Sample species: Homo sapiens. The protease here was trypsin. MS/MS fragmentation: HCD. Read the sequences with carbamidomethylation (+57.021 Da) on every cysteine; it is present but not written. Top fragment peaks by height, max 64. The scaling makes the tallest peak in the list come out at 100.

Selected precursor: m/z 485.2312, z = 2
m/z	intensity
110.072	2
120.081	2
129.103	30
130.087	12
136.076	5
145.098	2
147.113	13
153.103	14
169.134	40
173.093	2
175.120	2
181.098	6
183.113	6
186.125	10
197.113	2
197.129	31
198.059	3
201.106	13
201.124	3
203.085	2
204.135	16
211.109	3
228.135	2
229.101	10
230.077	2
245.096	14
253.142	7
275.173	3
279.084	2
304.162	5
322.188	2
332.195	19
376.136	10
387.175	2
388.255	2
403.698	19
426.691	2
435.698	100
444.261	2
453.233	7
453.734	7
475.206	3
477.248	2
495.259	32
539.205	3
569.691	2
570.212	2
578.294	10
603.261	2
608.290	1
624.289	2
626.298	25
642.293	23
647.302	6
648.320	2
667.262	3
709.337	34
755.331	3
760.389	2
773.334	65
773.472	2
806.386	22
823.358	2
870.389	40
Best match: VPMM[+15.9949]YGAGK (0.50); alternatively VPM[+15.9949]MYGAGK (0.50)
Organism: Homo sapiens
Observed mass: 968.448 Da
Marked peaks, taking the likeliest candidate:
y1: 147.113
y2: 204.135
y3: 275.173
y4: 332.195
y5: 495.259
y6: 642.293
y7: 773.334
y7++: 387.175
y8: 870.389
y8++: 435.698
b2: 197.129
b4: 475.206
b8: 823.358
y1-H2O: 129.103
y1-NH3: 130.087
y2-H2O: 186.125
y6-CH4SO: 578.294
y7-CH4SO: 709.337
y8-CH4SO: 806.386
y8-CH4SO++: 403.698
a2: 169.134
precursor-CH4SO++: 453.233
int PM-CO: 201.106
int PM: 229.101
int MM[+15.9949]: 279.084
int PMM[+15.9949]: 376.136
int PMM[+15.9949]Y: 539.205
int PMM[+15.9949]YGA: 667.262
Imm-Y: 136.076
precursor-CH4SO++ 13C: 453.734